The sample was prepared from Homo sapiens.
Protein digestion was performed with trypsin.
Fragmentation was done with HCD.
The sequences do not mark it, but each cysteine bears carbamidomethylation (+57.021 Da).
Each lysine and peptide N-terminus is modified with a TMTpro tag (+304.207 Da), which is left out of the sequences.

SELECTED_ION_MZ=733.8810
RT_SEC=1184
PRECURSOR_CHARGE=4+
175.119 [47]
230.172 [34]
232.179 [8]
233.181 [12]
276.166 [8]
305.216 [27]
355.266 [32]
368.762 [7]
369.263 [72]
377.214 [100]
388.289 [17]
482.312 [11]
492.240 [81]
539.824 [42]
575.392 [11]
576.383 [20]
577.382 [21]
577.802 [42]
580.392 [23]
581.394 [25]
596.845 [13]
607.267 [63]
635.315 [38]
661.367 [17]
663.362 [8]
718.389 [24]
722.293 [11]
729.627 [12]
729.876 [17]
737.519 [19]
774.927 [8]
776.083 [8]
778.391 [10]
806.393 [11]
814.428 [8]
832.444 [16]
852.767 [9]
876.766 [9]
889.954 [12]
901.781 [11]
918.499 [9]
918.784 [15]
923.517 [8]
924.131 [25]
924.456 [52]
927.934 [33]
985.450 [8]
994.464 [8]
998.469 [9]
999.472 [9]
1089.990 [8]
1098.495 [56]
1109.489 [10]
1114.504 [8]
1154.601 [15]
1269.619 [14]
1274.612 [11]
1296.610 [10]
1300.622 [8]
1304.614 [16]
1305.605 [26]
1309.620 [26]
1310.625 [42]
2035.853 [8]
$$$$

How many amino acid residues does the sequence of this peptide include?
It contains 17 residues.

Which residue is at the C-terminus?
That is arginine (R).

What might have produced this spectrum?
KPEDNENLDDKDDDTTR, very high

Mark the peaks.
y1 175.119
y2 276.166
cleaved tag 305.216
b1^2 369.263
y3 377.214
b3^2 482.312
y4 492.240
b4^2 539.824
y7^2 577.802
b5^2 596.845
y5 607.267
y8^2 635.315
b6^2 661.367
int(DDK) 663.362
b7^2 718.389
y6 722.293
precursor-NH3^4 729.627
precursor-NH3^4 iso1 729.876
b1 737.519
b8^2 774.927
b12^3 776.083
int(DDKD) 778.391
y11^2 806.393
b13^3 814.428
b9^2 832.444
b14^3 852.767
b10^2 889.954
y13^2 927.934
y14^2 985.450
y16-NH3^2 1089.990
y16^2 1098.495
y7 1154.601
y8 1269.619

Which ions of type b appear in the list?
b1, b3, b4, b5, b6, b7, b8, b9, b10, b12, b13 and b14.

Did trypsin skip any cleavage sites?
1, on the C-terminal side of K11.